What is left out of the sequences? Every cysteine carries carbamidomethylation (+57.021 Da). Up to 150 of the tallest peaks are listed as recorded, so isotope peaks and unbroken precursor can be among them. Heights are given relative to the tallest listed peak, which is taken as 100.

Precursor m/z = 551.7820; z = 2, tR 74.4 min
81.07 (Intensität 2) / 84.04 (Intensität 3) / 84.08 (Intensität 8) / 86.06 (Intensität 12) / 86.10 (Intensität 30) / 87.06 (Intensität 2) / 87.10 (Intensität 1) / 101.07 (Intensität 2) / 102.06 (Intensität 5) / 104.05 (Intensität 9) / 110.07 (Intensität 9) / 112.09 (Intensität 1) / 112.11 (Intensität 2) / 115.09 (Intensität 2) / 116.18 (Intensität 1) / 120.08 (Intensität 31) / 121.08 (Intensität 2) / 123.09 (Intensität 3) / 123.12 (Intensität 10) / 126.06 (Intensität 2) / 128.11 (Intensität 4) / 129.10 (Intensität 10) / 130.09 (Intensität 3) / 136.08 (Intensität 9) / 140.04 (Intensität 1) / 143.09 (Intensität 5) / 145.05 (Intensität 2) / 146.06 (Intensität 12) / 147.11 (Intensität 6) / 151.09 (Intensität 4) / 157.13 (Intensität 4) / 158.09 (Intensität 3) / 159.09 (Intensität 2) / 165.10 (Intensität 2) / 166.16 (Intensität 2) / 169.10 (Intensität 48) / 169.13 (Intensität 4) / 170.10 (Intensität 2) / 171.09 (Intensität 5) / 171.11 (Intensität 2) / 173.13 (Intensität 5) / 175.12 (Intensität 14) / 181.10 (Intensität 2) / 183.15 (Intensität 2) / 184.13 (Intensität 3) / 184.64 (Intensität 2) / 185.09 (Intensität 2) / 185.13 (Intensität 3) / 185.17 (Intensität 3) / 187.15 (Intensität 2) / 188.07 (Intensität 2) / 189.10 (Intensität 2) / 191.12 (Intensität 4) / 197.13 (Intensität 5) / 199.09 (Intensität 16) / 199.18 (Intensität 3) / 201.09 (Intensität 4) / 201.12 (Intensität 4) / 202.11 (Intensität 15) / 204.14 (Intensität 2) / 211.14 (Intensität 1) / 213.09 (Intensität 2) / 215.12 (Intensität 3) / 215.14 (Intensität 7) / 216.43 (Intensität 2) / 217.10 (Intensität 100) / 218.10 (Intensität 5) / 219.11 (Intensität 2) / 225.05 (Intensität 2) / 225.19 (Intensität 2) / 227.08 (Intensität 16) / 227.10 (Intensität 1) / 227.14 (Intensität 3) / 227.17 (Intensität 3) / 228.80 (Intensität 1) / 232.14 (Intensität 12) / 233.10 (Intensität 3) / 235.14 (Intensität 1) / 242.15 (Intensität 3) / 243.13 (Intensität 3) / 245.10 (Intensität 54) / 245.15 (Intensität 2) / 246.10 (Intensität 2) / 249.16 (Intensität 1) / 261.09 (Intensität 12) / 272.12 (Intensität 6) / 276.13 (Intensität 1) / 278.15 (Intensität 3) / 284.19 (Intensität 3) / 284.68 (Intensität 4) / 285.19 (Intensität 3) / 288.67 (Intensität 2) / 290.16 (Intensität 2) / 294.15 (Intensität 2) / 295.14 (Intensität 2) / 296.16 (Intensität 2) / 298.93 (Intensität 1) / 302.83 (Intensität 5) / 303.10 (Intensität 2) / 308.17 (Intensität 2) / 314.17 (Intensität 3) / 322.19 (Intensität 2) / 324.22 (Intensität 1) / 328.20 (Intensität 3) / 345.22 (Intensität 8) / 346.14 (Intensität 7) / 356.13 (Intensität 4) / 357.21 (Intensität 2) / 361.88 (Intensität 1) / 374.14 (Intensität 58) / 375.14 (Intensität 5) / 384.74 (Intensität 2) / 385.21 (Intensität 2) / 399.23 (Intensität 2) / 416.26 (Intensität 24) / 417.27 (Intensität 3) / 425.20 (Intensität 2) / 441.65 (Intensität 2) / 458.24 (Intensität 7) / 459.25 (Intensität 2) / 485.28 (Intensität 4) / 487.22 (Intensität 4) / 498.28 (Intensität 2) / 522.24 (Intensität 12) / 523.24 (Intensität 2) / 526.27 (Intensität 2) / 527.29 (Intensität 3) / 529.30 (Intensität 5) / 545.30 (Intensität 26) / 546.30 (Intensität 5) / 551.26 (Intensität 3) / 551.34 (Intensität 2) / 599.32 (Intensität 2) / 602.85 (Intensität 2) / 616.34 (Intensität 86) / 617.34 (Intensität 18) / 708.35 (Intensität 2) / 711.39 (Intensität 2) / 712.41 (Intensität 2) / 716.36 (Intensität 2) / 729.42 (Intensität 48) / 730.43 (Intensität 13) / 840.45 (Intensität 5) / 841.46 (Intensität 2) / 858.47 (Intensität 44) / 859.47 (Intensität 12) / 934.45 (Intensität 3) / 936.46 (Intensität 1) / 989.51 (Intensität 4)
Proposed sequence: [Acetyl]-AMEIAEALGR - fairly high
Modifications: acetylation on the N-terminus
Chemical formula: C46H79N13O16S
Precursor error: +0.5 ppm
Explained intensity: 64%
Observed mass: 1101.549 Da
Order not fixed by the main ion series: none
Ion assignments: {"175.12": "y1", "232.14": "y2", "345.22": "y3", "416.26": "y4", "545.30": "y5", "616.34": "y6", "729.42": "y7", "858.47": "y8", "989.51": "y9", "245.10": "b2", "374.14": "b3", "487.22": "b4", "158.09": "y1-NH3", "215.12": "y2-NH3", "328.20": "y3-NH3", "399.23": "y4-NH3", "527.29": "y5-H2O", "840.45": "y8-H2O", "227.08": "b2-H2O", "356.13": "b3-H2O", "86.06": "a1", "217.10": "a2", "346.14": "a3", "157.13": "int. IA-CO", "171.11": "int. LG", "185.13": "int. IA", "201.09": "int. AE", "215.14": "int. EI-CO", "233.10": "int. ME-CO", "242.15": "int. ALG", "243.13": "int. EI", "261.09": "int. ME", "272.12": "int. AEA", "296.16": "int. EIA-H2O", "314.17": "int. EIA", "385.21": "int. IAEA", "84.04": "E-H2O immonium", "86.10": "L/I immonium", "102.06": "E immonium", "104.05": "M immonium", "112.09": "R-NH3 immonium", "87.10": "L/I immonium 13C", "218.10": "a2 13C", "246.10": "b2 13C", "375.14": "b3 13C", "417.27": "y4 13C", "546.30": "y5 13C", "617.34": "y6 13C", "730.43": "y7 13C", "859.47": "y8 13C"}

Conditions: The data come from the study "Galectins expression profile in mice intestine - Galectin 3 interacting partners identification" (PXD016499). Origin (species): Mus musculus. The sample: strain: C57BL/6; material: jejunum enterocytes. Enzyme used for proteolysis: trypsin. The experiment used HCD for fragmentation.